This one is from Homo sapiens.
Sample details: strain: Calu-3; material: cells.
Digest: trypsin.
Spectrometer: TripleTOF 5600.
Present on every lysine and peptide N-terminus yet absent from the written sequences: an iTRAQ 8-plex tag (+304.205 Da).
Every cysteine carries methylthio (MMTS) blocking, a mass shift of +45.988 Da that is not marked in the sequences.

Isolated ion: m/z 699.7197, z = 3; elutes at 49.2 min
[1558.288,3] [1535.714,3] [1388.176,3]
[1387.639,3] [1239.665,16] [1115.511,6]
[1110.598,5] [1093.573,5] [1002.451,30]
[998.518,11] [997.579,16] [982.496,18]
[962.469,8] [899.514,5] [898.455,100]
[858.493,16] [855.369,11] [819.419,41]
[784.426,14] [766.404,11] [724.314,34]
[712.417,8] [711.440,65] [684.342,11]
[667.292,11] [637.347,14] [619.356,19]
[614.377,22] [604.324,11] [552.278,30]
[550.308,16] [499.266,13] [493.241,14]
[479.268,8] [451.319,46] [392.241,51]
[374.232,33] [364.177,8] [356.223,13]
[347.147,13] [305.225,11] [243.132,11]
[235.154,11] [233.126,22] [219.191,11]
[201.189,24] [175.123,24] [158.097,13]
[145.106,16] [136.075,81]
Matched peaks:
y1	451.319
y2	614.377
y3	711.440
y3^2	356.223
y4	858.493
b1	392.241
b2	479.268
b3	550.308
b4	637.347
b5	784.426
b6	898.455
b8	1110.598
b9	1239.665
b5-H2O	766.404
b8-NH3	1093.573
IE internal	243.132
immonium Y	136.075
Proposed sequence: SSASFNVIEFPYK, 99%
Mods: only the fixed ones
Theoretical neutral mass: 2096.1404 Da
Precursor error: -1.5 ppm
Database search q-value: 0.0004
Organism: Homo sapiens